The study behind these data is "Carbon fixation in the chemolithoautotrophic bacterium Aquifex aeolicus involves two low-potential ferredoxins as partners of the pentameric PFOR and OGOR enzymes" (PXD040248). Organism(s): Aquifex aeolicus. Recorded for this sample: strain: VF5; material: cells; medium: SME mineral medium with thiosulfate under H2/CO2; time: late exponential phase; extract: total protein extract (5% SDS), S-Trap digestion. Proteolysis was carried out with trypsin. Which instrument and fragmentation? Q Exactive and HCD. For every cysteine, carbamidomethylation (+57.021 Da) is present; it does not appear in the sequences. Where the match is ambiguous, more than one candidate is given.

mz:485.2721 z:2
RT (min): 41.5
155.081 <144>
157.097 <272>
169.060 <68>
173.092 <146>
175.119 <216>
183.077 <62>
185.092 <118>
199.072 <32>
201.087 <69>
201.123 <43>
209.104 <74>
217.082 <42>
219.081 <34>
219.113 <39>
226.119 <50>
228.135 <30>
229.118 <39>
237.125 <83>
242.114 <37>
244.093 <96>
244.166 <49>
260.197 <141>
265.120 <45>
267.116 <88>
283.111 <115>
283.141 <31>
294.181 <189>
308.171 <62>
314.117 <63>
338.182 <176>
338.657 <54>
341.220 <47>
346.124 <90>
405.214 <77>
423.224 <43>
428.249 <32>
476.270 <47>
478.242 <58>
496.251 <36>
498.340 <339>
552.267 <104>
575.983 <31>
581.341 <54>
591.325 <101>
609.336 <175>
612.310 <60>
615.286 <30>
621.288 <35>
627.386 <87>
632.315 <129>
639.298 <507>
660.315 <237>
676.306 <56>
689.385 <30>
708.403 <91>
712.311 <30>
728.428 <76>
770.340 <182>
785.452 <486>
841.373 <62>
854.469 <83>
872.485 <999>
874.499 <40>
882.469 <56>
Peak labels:
175.12 y1
498.34 y4
627.39 y5
728.43 y6
785.45 y7
872.49 y8
185.09 b2
242.11 b3
854.47 y8-H2O
157.10 a2
476.27 parent-H2O^2
Peptide matches: {"PSGTEPLIR": "99%"}
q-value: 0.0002 | Protein match: Phosphoglucomutase/phosphomannomutase (pmu, O66791) | Species: Aquifex aeolicus | Neutral mass: 968.530 Da